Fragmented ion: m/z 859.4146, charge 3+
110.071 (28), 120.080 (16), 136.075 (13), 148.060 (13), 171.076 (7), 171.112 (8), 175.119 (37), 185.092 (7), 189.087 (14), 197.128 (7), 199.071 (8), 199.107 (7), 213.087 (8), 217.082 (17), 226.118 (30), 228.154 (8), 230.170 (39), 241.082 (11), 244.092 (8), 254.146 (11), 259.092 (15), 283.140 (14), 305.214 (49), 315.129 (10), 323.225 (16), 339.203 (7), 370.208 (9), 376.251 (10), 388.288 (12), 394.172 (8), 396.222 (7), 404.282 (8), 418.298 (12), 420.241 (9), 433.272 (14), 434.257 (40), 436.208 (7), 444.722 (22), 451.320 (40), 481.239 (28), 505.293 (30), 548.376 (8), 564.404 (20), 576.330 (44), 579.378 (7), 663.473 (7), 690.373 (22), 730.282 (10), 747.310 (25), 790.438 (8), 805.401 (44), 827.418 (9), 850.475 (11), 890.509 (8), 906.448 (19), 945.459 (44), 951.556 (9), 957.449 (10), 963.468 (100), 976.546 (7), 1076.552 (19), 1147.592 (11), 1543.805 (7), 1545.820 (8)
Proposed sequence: (tmtpro)-EAANDTGLASAQDAPTGPQLSEE (prob. 99%)
Mods: a TMTpro tag on the N-terminus | Theoretical neutral mass: 2575.2210 Da | Precursor error: +0.4 ppm | Intensity explained: 47% | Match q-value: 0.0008 | Protein: Ankyrin repeat and MYND domain-containing protein 2 (Ankmy2, Q3TPE9) | Residues: 418-440 | Organism: Mus musculus | Observed mass: 2575.222 Da
Fragment matches:
mz,ion
148.06,y1+
259.09,y2-H2O+
283.14,int GPQ
305.21,intact tag
315.13,int AQD
339.20,int PQL
396.22,int GPQL
434.26,b1+
481.24,int PTGPQ
505.29,b2+
576.33,b3+
690.37,b4+
805.40,b5+
906.45,b6+
945.46,b7-H2O+
957.45,y9+
963.47,b7+
1076.55,b8+
1147.59,b9+

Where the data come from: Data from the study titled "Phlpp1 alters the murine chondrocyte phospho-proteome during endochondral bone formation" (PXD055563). The sample originates from Mus musculus. Experimental condition: material: chondrocytes; extract: total protein (unenriched); fraction: 05. Digestion enzyme: trypsin. For these measurements the instrument was Orbitrap Fusion Lumos.